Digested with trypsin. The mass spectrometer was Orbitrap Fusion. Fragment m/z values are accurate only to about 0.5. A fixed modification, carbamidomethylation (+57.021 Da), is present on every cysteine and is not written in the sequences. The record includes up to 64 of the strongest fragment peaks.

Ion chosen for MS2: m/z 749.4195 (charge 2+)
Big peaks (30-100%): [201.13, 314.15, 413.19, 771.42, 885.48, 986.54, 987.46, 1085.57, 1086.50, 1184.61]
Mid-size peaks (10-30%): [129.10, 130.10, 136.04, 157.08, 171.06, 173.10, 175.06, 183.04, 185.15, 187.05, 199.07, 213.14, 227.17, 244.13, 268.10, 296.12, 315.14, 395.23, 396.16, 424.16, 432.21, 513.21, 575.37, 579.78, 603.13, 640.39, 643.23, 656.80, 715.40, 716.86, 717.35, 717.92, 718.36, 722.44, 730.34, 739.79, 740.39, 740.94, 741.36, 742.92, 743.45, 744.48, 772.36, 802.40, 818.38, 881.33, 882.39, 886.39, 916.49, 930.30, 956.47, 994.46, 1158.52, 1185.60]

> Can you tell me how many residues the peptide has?
The peptide has 14 residues.

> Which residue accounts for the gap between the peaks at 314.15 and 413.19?
Peak-to-peak difference 99.04; matches valine (V), residue mass 99.07.

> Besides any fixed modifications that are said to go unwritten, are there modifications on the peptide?
No, there is none to report.

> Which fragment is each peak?
y9+ 986.54; y7+ 771.42; y10+ 1085.57; b3+ 314.15; b2+ 201.13; y8+ 885.48; y11+ 1184.61; y9+ 13C 987.46; y10+ 13C 1086.50; b4+ 413.19; y7+ 13C 772.36; p-H2O++ 740.39; y11+ 13C 1185.60; y8+ 13C 886.39; b4-H2O+ 395.23; a2+ 173.10; y1+ 175.06; y4+ 432.21; b3-H2O+ 296.12; b2-H2O+ 183.04; y1-H2O+ 157.08

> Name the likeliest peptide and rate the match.
EAIVVTNPELSAVR
Estimated probability: 99%
Not ruled out: nothing close

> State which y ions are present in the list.
y1, y4, y7, y8, y9, y10 and y11.

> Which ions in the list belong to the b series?
b2, b3 and b4.

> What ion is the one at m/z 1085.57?
The ion observed at m/z 1085.57 is y10+. It represents the last 10 residues (VTNPELSAVR), charge 1+.

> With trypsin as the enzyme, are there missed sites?
It has none.